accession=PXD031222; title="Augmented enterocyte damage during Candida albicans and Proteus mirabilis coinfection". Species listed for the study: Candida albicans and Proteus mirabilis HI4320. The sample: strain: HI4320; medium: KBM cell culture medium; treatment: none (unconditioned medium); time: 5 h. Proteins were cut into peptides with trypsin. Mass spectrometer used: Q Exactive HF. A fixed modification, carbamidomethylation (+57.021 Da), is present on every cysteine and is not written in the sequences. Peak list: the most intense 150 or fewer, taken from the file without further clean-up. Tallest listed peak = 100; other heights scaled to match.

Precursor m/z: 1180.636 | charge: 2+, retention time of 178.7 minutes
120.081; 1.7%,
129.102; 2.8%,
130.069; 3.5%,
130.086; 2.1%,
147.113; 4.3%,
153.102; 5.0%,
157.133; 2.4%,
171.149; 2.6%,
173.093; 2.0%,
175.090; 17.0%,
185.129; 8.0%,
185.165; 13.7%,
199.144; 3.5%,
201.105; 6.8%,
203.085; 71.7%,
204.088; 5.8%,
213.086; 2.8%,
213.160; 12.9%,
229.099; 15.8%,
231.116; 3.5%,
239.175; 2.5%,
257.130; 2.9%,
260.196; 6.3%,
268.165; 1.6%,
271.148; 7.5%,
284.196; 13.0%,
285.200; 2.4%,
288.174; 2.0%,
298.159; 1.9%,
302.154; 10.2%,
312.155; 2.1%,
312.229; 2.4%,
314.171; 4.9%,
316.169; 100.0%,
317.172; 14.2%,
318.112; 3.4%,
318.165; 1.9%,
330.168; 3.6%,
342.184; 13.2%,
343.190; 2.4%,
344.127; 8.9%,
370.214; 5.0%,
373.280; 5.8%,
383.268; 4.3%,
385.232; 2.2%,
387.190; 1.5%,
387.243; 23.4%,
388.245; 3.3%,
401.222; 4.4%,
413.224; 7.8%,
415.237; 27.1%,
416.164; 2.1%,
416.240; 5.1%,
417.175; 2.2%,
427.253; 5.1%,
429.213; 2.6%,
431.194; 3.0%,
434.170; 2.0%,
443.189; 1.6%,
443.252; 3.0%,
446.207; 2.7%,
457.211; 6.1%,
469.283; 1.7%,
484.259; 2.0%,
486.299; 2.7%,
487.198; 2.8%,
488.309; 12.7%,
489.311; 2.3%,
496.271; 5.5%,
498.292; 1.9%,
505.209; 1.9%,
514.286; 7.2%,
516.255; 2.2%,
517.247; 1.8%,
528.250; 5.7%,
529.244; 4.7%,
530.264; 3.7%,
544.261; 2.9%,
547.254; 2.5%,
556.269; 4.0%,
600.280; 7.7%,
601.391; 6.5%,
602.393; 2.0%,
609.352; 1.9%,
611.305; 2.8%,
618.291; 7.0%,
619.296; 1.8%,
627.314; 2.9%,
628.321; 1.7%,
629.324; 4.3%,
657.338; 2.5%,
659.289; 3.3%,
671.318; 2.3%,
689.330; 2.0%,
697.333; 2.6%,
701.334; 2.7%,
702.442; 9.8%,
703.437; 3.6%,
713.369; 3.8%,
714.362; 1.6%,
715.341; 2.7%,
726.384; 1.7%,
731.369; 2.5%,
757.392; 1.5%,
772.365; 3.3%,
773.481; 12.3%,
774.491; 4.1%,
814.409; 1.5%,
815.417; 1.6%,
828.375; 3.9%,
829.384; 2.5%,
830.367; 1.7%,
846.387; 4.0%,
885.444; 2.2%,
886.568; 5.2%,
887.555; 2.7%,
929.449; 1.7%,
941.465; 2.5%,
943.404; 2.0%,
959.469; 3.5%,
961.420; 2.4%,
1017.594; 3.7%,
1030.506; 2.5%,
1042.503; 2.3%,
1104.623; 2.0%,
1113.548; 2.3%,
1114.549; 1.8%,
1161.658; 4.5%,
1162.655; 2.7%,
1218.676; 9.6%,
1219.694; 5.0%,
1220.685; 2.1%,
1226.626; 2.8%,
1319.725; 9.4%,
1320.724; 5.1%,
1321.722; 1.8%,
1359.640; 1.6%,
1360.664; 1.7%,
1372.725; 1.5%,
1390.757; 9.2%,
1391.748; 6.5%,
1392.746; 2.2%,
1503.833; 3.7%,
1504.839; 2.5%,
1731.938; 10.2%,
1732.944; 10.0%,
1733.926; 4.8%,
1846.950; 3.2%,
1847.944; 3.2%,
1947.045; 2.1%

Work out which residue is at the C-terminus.
K, lysine.

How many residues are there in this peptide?
The peptide is 23 residues long.

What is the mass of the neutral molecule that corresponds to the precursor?
2359.257 Da. Working: subtract the proton mass 1.00728 from the m/z, then multiply by 2.

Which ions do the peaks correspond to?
{"147.11": "y1", "260.20": "y2", "373.28": "y3", "488.31": "y4", "601.39": "y5", "702.44": "y6", "773.48": "y7", "886.57": "y8", "1017.59": "y9", "1104.62": "y10", "1161.66": "y11", "1218.68": "y12", "1319.73": "y13", "1390.76": "y14", "1503.83": "y15", "1731.94": "y17", "1846.95": "y18", "203.09": "b2", "316.17": "b3", "415.24": "b4", "629.32": "b6", "726.38": "b7", "129.10": "y1-H2O", "130.09": "y1-NH3", "298.16": "b3-H2O", "175.09": "a2", "288.17": "a3", "387.24": "a4", "157.13": "internal AL-CO", "171.15": "internal VV-CO", "173.09": "internal AT", "185.13": "internal AL", "185.17": "internal LV-CO", "199.14": "internal VV", "201.11": "internal PM-CO", "213.09": "internal DP", "213.16": "internal LV", "229.10": "internal PM", "284.20": "internal ALV", "312.16": "internal VDP", "312.23": "internal LVV", "314.17": "internal VVD", "330.17": "internal TID", "342.18": "internal PML", "344.13": "internal DPM", "383.27": "internal ALVV", "413.22": "internal PMLA", "427.25": "internal LVVD", "443.25": "internal TIDL", "457.21": "internal DPML", "204.09": "b2 13C", "285.20": "internal ALV 13C", "317.17": "b3 13C", "343.19": "internal PML 13C", "388.25": "a4 13C", "416.24": "b4 13C", "489.31": "y4 13C", "602.39": "y5 13C", "774.49": "y7 13C", "1162.66": "y11 13C", "1320.72": "y13 13C", "1321.72": "y13 13C2", "1391.75": "y14 13C", "1392.75": "y14 13C2", "1504.84": "y15 13C", "1732.94": "y17 13C", "1847.94": "y18 13C"}

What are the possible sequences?
MALVVDPMLATGGSMIATIDLLK 99%

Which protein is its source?
Uracil phosphoribosyltransferase (upp, B4EY88, Proteus mirabilis), residues 125 to 147.

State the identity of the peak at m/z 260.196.
What appears at m/z 260.196 is y2, namely the last 2 residues (LK), charge 1+.

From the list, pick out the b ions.
b2, b3, b4, b6 and b7.